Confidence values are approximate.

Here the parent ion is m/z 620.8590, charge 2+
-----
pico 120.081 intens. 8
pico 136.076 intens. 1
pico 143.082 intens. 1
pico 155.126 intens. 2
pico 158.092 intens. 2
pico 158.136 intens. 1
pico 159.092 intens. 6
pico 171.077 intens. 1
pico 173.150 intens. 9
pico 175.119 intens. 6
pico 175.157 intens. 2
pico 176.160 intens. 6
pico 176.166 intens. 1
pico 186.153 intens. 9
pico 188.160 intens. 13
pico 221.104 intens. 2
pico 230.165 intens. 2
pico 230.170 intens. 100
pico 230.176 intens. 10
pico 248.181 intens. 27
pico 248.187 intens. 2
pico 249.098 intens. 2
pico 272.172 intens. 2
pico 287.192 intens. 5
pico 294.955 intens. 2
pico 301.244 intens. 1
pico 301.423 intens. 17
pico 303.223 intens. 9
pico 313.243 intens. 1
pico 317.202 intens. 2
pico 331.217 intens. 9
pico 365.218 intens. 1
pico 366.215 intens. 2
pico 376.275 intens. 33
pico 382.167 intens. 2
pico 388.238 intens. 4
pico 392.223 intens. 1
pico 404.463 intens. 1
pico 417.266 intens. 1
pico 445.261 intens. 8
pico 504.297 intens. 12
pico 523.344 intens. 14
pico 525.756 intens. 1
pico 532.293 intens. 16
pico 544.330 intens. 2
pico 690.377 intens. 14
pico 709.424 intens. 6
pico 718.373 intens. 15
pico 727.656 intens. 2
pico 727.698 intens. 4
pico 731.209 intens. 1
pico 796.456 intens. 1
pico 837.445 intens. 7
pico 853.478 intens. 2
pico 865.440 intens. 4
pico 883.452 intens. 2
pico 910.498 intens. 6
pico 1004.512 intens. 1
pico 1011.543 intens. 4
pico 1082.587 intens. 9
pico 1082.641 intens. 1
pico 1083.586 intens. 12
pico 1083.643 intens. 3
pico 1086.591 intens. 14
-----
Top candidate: (+229.16)-TGGSWFK(+229.16)
Certainty: 0.99
Error: +1.4 ppm | Bond coverage: 6 of 6 | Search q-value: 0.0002 | Protein: Sodium/potassium-transporting ATPase subunit beta-1 (Atp1b1, P14094) | Protein positions: 28-34 | Order not shown by the fragments: none
Labelled peaks: imm F = 120.081, imm W = 159.092, intact tag = 230.170, a1 = 303.223, b1 = 331.217, y1 = 376.275, b2 = 388.238, a3 = 417.266, b3 = 445.261, a4 = 504.297, y2 = 523.344, b4 = 532.293, a5 = 690.377, y3 = 709.424, b5 = 718.373, y4 = 796.456, a6 = 837.445, y5 = 853.478, b6 = 865.440, y6 = 910.498

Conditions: The sample comes from Mus musculus. Sample conditions: run type: fraction series; material: hippocampus; time: 12 months of age; extract: RIPA-insoluble fraction (8 M urea, 2% SDS); tmt mix: wild type and N40K transgenic; fraction: 30. Cleaved with trypsin. Run on Q Exactive HF, fragmented with HCD.